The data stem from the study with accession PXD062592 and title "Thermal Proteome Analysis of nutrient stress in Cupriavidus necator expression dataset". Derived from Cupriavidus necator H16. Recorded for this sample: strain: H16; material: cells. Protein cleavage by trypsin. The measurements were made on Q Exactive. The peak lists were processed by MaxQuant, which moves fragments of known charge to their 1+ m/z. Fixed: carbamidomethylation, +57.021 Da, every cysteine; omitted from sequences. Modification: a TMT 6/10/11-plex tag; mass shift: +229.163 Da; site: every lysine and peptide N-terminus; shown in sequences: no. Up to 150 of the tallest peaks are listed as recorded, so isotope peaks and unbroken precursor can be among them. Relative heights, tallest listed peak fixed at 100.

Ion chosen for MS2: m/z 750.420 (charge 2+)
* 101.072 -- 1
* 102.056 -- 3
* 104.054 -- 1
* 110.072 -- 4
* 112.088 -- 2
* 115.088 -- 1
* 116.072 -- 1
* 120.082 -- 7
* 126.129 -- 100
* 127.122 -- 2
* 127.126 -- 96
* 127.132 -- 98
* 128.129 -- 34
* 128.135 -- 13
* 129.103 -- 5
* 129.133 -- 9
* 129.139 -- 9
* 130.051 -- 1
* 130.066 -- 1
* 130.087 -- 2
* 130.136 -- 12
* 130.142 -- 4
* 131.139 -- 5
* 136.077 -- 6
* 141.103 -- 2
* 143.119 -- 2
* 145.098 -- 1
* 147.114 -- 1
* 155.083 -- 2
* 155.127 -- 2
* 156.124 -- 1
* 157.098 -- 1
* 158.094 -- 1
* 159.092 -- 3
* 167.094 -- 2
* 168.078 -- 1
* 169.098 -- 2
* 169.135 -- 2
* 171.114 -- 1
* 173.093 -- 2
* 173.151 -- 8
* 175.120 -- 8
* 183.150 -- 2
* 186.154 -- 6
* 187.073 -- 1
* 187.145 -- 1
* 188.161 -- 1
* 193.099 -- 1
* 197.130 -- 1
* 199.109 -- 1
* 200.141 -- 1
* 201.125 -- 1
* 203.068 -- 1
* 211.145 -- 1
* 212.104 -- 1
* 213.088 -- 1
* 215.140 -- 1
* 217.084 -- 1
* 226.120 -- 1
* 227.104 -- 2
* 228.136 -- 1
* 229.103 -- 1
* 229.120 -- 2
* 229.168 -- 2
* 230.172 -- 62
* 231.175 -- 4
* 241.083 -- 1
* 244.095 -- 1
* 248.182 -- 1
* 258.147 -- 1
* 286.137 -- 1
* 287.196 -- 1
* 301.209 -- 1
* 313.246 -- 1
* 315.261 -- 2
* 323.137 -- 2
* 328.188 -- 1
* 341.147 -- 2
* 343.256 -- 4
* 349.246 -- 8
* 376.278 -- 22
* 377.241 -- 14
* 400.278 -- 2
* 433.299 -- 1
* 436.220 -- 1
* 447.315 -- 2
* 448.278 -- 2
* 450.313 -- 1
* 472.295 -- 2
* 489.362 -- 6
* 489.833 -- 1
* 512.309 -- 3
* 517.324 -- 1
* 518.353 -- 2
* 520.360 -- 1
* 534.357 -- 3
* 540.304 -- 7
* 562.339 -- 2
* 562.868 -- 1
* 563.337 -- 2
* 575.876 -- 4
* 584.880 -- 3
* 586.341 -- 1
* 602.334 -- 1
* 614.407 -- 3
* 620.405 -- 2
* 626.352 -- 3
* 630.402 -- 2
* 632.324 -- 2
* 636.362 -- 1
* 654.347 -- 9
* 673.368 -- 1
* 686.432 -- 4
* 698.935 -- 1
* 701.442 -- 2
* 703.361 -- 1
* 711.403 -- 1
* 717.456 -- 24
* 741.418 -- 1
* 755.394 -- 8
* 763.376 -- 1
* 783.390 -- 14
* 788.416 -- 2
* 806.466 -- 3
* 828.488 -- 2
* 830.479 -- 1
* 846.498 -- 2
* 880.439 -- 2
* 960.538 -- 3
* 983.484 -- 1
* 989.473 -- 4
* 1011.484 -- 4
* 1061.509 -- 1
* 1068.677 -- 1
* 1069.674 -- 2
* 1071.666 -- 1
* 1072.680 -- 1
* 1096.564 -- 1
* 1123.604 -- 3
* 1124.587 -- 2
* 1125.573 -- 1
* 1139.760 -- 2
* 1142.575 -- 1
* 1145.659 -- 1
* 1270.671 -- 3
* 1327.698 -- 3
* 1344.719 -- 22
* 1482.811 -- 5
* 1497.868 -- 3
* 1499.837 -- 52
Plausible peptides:
1) FYNEPMLK: 99%
Mods: only the fixed ones | Molecular formula: C65[13C]8H112N12[15N]2O17S | Calculated mass: 1498.8260 Da | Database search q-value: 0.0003 | Protein match: Acetylornithine aminotransferase (argD, Q0K7C1) | Species: Cupriavidus necator | Peptide ends: one end was not made by the enzyme | Order not fixed by the main ion series: none
Annotation: 126.129 (reporter ion); 127.132 (reporter ion); 127.126 (reporter ion); 230.172 (whole tag); 1499.837 (parent); 128.129 (reporter ion); 717.456 (y4); 376.278 (y1); 783.390 (b4); 377.241 (b1); 128.135 (reporter ion); 130.136 (reporter ion); 129.133 (reporter ion); 654.347 (b3); 129.139 (reporter ion); 349.246 (a1); 755.394 (a4); 120.082 (F immonium); 540.304 (b2); 489.362 (y2); 136.077 (Y immonium); 131.139 (reporter ion); 231.175 (whole tag M+1); 130.142 (reporter ion); 1011.484 (b6); 960.538 (y6); 512.309 (a2); 1123.604 (y7); 102.056 (E immonium); 626.352 (a3); 127.122 (reporter ion); 846.498 (y5); 323.137 (int NEP-H2O); 341.147 (int NEP); 880.439 (b5); 620.405 (y3); 828.488 (y5-H2O); 741.418 (parent-H2O++); 983.484 (a6); 104.054 (M immonium)